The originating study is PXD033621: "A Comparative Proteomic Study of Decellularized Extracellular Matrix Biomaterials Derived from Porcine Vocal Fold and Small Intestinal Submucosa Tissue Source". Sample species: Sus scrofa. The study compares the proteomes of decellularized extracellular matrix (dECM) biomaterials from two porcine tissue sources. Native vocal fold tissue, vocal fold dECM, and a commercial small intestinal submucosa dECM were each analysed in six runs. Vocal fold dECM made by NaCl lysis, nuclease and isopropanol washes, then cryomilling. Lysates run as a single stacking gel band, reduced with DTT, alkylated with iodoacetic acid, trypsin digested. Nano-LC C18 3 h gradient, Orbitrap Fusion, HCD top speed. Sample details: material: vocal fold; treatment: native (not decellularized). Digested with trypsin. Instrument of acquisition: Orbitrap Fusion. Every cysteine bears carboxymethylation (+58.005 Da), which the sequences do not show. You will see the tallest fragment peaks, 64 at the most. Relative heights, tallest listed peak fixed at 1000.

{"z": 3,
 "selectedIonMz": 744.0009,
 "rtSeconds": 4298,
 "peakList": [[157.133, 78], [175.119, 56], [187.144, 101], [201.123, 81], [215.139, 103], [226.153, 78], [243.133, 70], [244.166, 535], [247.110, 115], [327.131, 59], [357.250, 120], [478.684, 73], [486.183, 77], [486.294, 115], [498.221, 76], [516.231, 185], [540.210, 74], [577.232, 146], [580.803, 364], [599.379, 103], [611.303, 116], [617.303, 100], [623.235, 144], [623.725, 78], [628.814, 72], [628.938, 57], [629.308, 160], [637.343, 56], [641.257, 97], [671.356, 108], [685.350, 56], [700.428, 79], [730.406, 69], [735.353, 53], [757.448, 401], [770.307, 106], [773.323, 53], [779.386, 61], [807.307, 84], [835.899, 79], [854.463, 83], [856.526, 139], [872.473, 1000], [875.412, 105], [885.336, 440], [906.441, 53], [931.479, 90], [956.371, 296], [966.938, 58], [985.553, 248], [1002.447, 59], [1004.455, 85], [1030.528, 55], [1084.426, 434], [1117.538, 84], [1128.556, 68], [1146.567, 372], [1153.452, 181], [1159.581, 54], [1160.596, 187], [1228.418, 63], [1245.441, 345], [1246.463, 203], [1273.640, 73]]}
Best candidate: KCSYTEDAQCIDGTIEIPK (confidence 0.99)
Modified residues: only the fixed ones
Molecular formula: C93H148N22O37S2
Intensity explained: 62%
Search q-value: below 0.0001
Identified fragments:
y2: 244.166
y3: 357.250
y4: 486.294
y5: 599.379
y6: 700.428
y7: 757.448
y8: 872.473
y9: 985.553
y10: 1146.567
b4: 540.210
b5: 641.257
b6: 770.307
b7: 885.336
b8: 956.371
b8(2+): 478.684
b9: 1084.426
b10: 1245.441
b10(2+): 623.235
y2-18: 226.153
y8-18: 854.463
y10-18: 1128.556
y11-18(2+): 628.814
y11-17(2+): 629.308
b10-17: 1228.418
b14-18(2+): 807.307
int TI-28: 187.144
int TI: 215.139
int IE: 243.133